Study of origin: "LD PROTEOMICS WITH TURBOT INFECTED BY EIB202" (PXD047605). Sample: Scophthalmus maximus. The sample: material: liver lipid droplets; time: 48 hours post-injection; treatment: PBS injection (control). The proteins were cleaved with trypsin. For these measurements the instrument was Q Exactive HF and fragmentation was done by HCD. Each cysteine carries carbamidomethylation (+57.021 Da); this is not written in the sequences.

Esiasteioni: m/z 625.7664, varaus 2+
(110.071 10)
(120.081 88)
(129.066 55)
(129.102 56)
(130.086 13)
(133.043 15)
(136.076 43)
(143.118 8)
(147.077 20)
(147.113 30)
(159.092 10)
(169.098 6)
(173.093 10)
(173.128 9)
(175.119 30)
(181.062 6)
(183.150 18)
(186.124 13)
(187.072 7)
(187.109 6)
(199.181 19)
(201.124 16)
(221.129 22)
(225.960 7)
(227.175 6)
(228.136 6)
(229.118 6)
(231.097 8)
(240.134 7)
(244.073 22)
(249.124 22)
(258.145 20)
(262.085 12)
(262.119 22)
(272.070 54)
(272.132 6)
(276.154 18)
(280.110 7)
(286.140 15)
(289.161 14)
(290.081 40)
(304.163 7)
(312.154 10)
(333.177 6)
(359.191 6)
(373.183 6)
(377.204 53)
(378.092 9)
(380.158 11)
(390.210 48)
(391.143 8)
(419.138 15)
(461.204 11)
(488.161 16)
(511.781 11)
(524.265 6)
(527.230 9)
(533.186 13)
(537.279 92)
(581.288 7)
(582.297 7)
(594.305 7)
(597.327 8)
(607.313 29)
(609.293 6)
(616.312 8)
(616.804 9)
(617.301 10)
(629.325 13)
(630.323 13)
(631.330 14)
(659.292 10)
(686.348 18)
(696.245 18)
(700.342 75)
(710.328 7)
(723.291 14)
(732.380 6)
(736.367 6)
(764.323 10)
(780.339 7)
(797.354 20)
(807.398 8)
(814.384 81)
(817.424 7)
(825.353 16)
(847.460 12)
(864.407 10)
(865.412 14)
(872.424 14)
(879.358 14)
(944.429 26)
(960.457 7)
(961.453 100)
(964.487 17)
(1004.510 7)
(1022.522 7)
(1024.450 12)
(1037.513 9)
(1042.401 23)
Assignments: 961.453 -> y7 | 537.279 -> y4 | 120.081 -> immonium F | 814.384 -> y6 | 700.342 -> y5 | 272.070 -> b2-18 | 390.210 -> y3 | 136.076 -> immonium Y | 290.081 -> b2 | 175.119 -> y1 | 944.429 -> y7-17 | 249.124 -> internal FT | 221.129 -> internal FT-28 | 262.119 -> internal FN | 797.354 -> y6-17 | 696.245 -> b5-18 | 133.043 -> immonium C(cam) | 419.138 -> b3-18 | 289.161 -> y2 | 533.186 -> b4-18 | 262.085 -> a2 | 272.132 -> y2-17 | 373.183 -> y3-17
Sequence: ECFNYFTNR (99%)
Modified residues: only the fixed ones
Elemental formula: C55H75N15O17S
Precursor mass error: -0.3 ppm
Share of listed intensity explained: 47%
Bond coverage: 7 of 8
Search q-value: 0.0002
Neutral mass: 1249.518 Da
Stretches of unproven order: E1-C2